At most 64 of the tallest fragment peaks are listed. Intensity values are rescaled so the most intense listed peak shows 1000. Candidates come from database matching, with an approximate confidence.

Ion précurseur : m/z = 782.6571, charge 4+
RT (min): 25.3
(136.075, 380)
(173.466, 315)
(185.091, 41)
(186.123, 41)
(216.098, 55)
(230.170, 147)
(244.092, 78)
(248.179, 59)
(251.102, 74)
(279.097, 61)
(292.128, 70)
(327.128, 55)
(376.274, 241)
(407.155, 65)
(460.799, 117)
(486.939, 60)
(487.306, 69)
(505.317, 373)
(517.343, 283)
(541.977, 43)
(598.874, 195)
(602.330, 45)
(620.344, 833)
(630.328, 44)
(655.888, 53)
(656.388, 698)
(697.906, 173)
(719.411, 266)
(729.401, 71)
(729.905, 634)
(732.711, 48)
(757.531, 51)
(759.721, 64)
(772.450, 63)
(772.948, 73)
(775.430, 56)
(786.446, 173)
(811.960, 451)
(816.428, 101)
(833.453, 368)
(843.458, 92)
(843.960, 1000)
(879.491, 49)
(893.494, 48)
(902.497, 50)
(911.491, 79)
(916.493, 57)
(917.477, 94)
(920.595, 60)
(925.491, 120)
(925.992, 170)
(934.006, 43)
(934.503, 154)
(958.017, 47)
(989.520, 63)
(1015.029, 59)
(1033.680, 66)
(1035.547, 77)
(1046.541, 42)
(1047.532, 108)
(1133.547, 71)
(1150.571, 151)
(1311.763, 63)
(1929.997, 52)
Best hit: (tmt)-K(tmt)VAYLYDM(ox)IDYQDTTNVDEK(tmt), probability 99%
PTMs: a TMT 6/10/11-plex tag on the N-terminus, a TMT 6/10/11-plex tag on K1, oxidation on M8 and a TMT 6/10/11-plex tag on K20
Formula: C131[13C]12H222N27[15N]3O45S
Calculated monoisotopic mass: 3126.6040 Da
Intensity explained: 76%
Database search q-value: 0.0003
Source protein: Putative mitochondrial peroxiredoxin prx1 protein (CTHT_0047710, G0SAT5)
Location: 110-129
Taxon: Chaetomium thermophilum
Precursor neutral mass: 3126.599 Da
Peaks accounted for:
(136.075, 380) imm. Y
(173.466, 315) n/a
(185.091, 41) n/a
(186.123, 41) n/a
(216.098, 55) internal TN
(230.170, 147) whole tag
(244.092, 78) internal QD
(248.179, 59) n/a
(251.102, 74) internal YD-CO
(279.097, 61) internal YD
(292.128, 70) internal YQ
(327.128, 55) n/a
(376.274, 241) y1
(407.155, 65) internal DYQ
(460.799, 117) b4^2+
(486.939, 60) n/a
(487.306, 69) y2-H2O
(505.317, 373) y2
(517.343, 283) b5^2+
(541.977, 43) n/a
(598.874, 195) b6^2+
(602.330, 45) y3-H2O
(620.344, 833) y3
(630.328, 44) n/a
(655.888, 53) n/a
(656.388, 698) b7^2+
(697.906, 173) n/a
(719.411, 266) y4
(729.401, 71) n/a
(729.905, 634) b8^2+
(732.711, 48) n/a
(757.531, 51) b3
(759.721, 64) n/a
(772.450, 63) n/a
(772.948, 73) n/a
(775.430, 56) n/a
(786.446, 173) b9^2+
(811.960, 451) n/a
(816.428, 101) y5-NH3
(833.453, 368) y5
(843.458, 92) n/a
(843.960, 1000) b10^2+
(879.491, 49) n/a
(893.494, 48) n/a
(902.497, 50) n/a
(911.491, 79) n/a
(916.493, 57) y6-H2O
(917.477, 94) y6-NH3
(920.595, 60) b4
(925.491, 120) b11^2+
(925.992, 170) b11^2+ 13C
(934.006, 43) n/a
(934.503, 154) y6
(958.017, 47) n/a
(989.520, 63) b12^2+
(1015.029, 59) n/a
(1033.680, 66) b5
(1035.547, 77) y7
(1046.541, 42) n/a
(1047.532, 108) n/a
(1133.547, 71) y8-NH3
(1150.571, 151) y8
(1311.763, 63) b7
(1929.997, 52) n/a

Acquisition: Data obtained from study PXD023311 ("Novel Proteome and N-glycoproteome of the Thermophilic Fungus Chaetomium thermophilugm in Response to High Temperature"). Organism(s): Thermochaetoides thermophila. Conditions of this sample: strain: CGMCC 3.17990; material: mycelium; medium: CCM medium; time: 3 days growth; temperature: 30, 50 and 55 °C mixed in one TMT set; fraction: 13. Proteins were digested with trypsin. Acquisition: HCD on Q Exactive Plus.